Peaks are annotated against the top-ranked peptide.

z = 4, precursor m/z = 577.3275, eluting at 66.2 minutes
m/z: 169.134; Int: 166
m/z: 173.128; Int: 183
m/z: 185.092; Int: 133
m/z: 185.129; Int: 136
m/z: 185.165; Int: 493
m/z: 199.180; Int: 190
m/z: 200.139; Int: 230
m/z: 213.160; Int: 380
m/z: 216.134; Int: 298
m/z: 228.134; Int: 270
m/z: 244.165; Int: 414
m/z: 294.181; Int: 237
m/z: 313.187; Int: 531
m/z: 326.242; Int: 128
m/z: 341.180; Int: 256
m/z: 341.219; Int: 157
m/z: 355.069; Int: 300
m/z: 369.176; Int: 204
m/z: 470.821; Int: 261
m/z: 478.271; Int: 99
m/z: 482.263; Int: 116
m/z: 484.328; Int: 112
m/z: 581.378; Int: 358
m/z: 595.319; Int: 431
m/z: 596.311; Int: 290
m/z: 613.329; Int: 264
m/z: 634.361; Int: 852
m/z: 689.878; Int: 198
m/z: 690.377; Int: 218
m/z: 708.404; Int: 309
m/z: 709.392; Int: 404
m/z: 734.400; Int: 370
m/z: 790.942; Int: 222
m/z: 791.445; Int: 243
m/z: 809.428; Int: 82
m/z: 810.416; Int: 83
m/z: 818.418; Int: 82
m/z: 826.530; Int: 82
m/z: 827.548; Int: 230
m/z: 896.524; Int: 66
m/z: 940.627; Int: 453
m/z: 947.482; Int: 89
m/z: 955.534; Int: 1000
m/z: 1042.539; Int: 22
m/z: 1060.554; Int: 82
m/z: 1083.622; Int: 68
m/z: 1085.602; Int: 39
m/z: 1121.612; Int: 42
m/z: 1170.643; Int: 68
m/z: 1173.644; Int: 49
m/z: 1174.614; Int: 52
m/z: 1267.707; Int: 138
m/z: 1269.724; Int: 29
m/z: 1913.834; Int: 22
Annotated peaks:
| m/z | ion |
|---|---|
| 294.181 | y(2) +FK |
| 955.534 | y(9) |
| 478.271 | y(9)++ |
| 1083.622 | y(10) +K |
| 1267.707 | y(12) +PS |
| 634.361 | y(12)++ |
| 734.400 | y(14)++ +AE |
| 790.942 | y(15)++ +L |
| 613.329 | b(6) |
| 689.878 | y(13)-H2O++ |
| 369.176 | b(4)-NH3 |
| 482.263 | b(5)-NH3 |
| 595.319 | b(6)-H2O |
| 708.404 | b(7)-H2O |
| 709.392 | b(7)-NH3 |
| 185.092 | internal PS |
| 185.129 | internal LA |
| 200.139 | internal LN-CO |
| 216.134 | internal SK |
| 228.134 | internal LN |
| 313.187 | internal PSK |
| 341.219 | internal LLN |
| 690.377 | y(13)-H2O++ iso1 |
| 791.445 | y(15)++ iso1 |
Ranked matches: {"QGSLLNLLAEPSKPVGHASIFK": "fairly high, 90%"}
Mods: none
Share of listed intensity explained: 58%
Bonds covered: 7 of 21
Protein's organism: Mus musculus

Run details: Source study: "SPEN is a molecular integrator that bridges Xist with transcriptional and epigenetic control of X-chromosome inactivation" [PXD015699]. The sample derives from Mus musculus. Conditions of this sample: material: nuclear extract; extract: GFP-trap immunoprecipitate. Enzymatic digestion was performed using trypsin. Run on Q Exactive HF-X, fragmented with HCD.